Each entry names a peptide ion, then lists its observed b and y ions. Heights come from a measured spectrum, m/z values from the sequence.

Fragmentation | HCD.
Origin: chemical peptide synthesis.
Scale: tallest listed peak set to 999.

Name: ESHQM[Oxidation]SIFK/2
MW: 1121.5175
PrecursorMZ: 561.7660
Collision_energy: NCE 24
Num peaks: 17
147.113 172 y1
217.082 11 b2
294.181 265 y2
354.141 117 b3
407.265 27 y3
415.179 21 b7++
453.729 999 y7++
482.199 68 b4
494.297 73 y4
497.245 349 y8++
629.235 34 b5
641.333 152 y5
716.267 36 b6
769.391 296 y6
829.351 127 b7
906.450 62 y7
976.419 125 b8

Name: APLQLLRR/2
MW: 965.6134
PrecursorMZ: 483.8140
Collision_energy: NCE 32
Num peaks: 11
169.097 193 b2
175.119 999 y1
343.227 39 y5++
399.769 52 y6++
410.240 179 b4
444.304 53 y3
448.295 491 y7++
523.324 33 b5
557.388 205 y4
685.447 46 y5
792.509 267 b7

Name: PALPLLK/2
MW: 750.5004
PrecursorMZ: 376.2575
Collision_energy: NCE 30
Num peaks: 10
147.113 637 y1
169.097 868 b2
260.197 422 y2
282.181 449 b3
379.234 225 b4
470.334 982 y4
492.318 373 b5
583.418 615 y5
605.402 69 b6
654.455 999 y6

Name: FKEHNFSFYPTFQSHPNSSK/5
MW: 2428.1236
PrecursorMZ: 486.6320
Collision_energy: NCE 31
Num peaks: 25
147.113 483 y1
234.145 62 y2
266.640 428 y5++
271.640 62 b4++
321.177 167 y3
328.661 112 b5++
378.685 59 y7++
402.195 175 b6++
410.535 242 y11+++
435.220 203 y4
442.715 161 y8++
445.711 407 b7++
516.249 470 y9++
519.246 852 b8++
532.273 999 y5
542.272 90 b4
566.773 321 y10++
600.777 310 b9++
615.299 347 y11++
669.331 200 y6
756.363 337 y7
884.422 122 y8
890.416 188 b7
1031.490 105 y9
1037.484 130 b8

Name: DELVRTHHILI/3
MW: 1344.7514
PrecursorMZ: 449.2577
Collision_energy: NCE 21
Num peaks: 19
132.102 324 y1
245.077 259 b2
245.186 101 y2
307.169 4 b5++
358.161 26 b3
358.270 9 y3
426.222 5 b7++
445.272 48 y7++
457.229 5 b4
494.752 281 b8++
494.806 158 y8++
551.294 420 b9++
551.348 540 y9++
607.836 999 b10++
615.870 40 y10++
632.388 3 y5
733.436 5 y6
851.437 21 b7
988.496 7 b8

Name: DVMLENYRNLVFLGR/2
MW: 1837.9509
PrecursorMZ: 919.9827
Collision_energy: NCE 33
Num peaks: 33
175.119 173 y1
215.103 172 b2
232.140 92 y2
345.224 70 y3
346.143 222 b3
459.227 56 b4
487.798 16 y8++
492.293 154 y4
568.264 26 b9++
569.330 54 y9++
588.270 27 b5
591.361 74 y5
624.806 48 b10++
626.352 296 y10++
674.340 18 b11++
690.873 32 y11++
702.313 9 b6
704.445 55 y6
747.415 43 y12++
804.416 19 b13++
812.935 51 y13++
818.488 119 y7
862.469 999 y14++
865.376 19 b7
974.589 7 y8
1021.477 33 b8
1135.520 49 b9
1248.604 50 b10
1347.673 116 b11
1380.738 11 y11
1494.741 68 b12
1607.825 53 b13
1664.846 67 b14

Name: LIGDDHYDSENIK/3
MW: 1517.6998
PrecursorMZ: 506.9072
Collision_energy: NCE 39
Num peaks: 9
147.113 999 y1
227.175 105 b2
260.197 272 y2
374.240 63 y3
503.235 88 y8++
590.314 223 y5
646.773 116 y11++
705.341 203 y6
868.405 242 y7

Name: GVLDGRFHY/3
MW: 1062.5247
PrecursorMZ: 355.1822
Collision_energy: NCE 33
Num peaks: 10
157.097 181 b2
182.081 302 y1
319.140 254 y2
340.169 273 y5++
397.683 191 y6++
454.225 205 y7++
466.208 77 y3
622.310 25 y4
679.331 505 y5
794.358 999 y6

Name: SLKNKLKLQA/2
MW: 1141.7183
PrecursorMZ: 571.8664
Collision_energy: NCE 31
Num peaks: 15
201.123 306 b2
218.114 341 y2
329.218 154 b3
331.198 170 y3
406.771 144 b7++
443.261 151 b4
459.293 252 y4
471.808 999 y8++
527.343 586 b9++
684.440 265 b6
700.472 304 y6
812.535 195 b7
814.515 595 y7
925.619 376 b8
942.609 391 y8

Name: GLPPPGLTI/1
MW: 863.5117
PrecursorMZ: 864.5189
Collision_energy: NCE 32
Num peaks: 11
171.113 7 b2
233.150 14 y2
268.166 80 b3
365.218 65 b4
462.271 90 b5
500.308 136 y5
519.293 17 b6
597.361 698 y6
632.377 20 b7
694.413 999 y7
733.424 8 b8